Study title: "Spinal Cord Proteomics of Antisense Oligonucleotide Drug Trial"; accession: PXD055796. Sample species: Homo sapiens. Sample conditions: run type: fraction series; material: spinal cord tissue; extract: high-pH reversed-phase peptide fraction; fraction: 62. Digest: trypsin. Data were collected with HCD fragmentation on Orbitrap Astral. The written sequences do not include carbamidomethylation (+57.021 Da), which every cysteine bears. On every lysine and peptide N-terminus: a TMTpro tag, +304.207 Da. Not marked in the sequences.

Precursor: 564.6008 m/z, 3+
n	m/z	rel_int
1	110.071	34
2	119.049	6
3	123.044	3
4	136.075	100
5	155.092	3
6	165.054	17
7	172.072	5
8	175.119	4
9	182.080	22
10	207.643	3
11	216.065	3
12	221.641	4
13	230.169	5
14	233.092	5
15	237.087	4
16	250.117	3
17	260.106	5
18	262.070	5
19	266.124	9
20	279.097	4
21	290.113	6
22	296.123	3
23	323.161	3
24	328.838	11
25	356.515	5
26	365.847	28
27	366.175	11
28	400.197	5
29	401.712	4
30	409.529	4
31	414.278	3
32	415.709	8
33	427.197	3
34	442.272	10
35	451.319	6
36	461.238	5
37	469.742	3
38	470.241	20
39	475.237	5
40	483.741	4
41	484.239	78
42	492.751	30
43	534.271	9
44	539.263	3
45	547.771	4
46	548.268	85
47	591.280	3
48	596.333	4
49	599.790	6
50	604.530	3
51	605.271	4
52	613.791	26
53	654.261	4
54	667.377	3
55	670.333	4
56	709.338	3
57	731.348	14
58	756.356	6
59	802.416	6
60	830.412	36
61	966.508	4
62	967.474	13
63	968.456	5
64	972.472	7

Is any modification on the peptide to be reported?
No reportable modification.

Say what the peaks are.
182.080: y1 +Y; 296.123: y2 +N; 442.272: b1 +H; 221.641: b1++; 731.348: b3 +CE; 366.175: b3++; 830.412: b4 +V; 415.709: b4++; 967.474: b5 +H; 484.239: b5++; 548.268: b6++ +Q; 613.791: b7++ +M; 670.333: b8++ +I; 279.097: y2-NH3; 475.237: b5-H2O++; 539.263: b6-H2O++; 605.271: b7-NH3++; 414.278: a1; 802.416: a4; 172.072: int(GN); 260.106: int(QM); 266.124: int(HQ); 110.071: imm H; 136.075: imm Y

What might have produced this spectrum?
HCEVHQMIGNY
Confidence in the match: very high, 99%